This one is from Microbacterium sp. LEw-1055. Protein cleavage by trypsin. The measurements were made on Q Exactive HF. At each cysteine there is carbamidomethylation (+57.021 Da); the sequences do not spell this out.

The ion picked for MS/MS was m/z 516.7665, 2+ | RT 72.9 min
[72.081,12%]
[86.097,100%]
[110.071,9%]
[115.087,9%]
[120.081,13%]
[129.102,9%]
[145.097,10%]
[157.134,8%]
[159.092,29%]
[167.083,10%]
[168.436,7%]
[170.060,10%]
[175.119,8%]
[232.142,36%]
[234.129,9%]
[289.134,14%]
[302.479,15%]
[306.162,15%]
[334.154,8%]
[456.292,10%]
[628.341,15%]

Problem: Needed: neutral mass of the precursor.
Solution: Take the m/z, subtract 1.00728, multiply what remains by 2, and you get 1031.518 Da.

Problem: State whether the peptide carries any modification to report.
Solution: The answer is no.

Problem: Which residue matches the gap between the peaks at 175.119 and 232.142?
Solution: The spacing of 57.023 matches glycine (G), whose residue mass is 57.021.

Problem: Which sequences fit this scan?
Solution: WFAPLADGR, almost certain

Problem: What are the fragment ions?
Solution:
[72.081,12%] [none]
[86.097,100%] [immonium L/I]
[110.071,9%] [none]
[115.087,9%] [none]
[120.081,13%] [immonium F]
[129.102,9%] [none]
[145.097,10%] [none]
[157.134,8%] [none]
[159.092,29%] [immonium W]
[167.083,10%] [none]
[168.436,7%] [none]
[170.060,10%] [none]
[175.119,8%] [y_1]
[232.142,36%] [y_2]
[234.129,9%] [none]
[289.134,14%] [none]
[302.479,15%] [none]
[306.162,15%] [a_2]
[334.154,8%] [b_2]
[456.292,10%] [none]
[628.341,15%] [y_6]

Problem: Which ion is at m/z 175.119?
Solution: At m/z 175.119: y_1, corresponding to the last residue (R), charge 1+.

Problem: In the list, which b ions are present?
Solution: b2.

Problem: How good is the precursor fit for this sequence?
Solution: Computed m/z 516.7667, giving -0.4 ppm error.